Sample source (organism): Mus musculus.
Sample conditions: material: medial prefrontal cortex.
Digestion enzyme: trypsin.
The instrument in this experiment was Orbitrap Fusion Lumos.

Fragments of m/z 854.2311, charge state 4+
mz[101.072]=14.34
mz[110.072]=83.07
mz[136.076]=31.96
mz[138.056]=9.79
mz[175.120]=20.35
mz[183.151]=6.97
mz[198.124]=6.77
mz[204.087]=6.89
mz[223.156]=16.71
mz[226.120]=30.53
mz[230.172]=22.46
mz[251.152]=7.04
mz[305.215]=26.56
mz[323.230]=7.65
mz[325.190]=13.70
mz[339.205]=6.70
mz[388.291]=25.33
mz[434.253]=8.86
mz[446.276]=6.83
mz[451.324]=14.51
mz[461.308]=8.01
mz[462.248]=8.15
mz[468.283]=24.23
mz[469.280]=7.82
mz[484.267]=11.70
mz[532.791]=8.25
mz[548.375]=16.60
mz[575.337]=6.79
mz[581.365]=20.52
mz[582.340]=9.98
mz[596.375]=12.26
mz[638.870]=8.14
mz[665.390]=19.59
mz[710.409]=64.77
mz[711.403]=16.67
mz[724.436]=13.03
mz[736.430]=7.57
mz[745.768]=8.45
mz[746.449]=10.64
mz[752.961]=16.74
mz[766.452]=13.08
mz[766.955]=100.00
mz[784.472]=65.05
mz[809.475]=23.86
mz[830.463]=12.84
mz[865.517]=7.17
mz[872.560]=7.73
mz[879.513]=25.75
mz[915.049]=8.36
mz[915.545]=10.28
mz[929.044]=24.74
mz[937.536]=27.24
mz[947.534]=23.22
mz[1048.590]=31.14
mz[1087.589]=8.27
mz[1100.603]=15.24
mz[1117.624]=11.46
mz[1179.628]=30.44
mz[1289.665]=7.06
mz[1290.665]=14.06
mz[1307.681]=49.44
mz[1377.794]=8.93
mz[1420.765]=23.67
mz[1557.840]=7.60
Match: (tmtpro)-YLEVQYK(tmtpro)PQVHIQMTYPLQGLTR
Conf.: 0.99
Modified residues: a TMTpro tag on the N-terminus and a TMTpro tag on K7; Formula: C145[13C]14H251N35[15N]4O41S; Error: +3.7 ppm; Cleavages seen: 17 of 22; From protein: Cell adhesion molecule 1 (Cadm1, Q8R5M8); Protein's organism: Mus musculus; Neutral mass: 3412.895 Da
Fragment ions: 175.120 (y1), 446.276 (y4), 784.472 (y7), 947.534 (y8), 1048.590 (y9), 1179.628 (y10), 1307.681 (y11), 1420.765 (y12), 1557.840 (y13), 468.283 (b1), 581.365 (b2), 710.409 (b3), 809.475 (b4), 937.536 (b5), 1100.603 (b6), 766.955 (b7²⁺), 879.513 (b9²⁺), 929.044 (b10²⁺), 665.390 (b11³⁺), 745.768 (b13³⁺), 766.452 (y7-H2O), 1289.665 (y11-H2O), 1290.665 (y11-NH3), 198.124 (int(PQ-CO)), 223.156 (int(HI-CO)), 226.120 (int(PQ)), 251.152 (int(HI)), 325.190 (int(PQV)), 339.205 (int(PLQ)), 462.248 (int(PQVH)), 575.337 (int(PQVHI)), 596.375 (int(YK(tmtpro))), 724.436 (int(QYK(tmtpro))), 101.072 (Q immonium), 110.072 (H immonium), 136.076 (Y immonium), 305.215 (intact tag)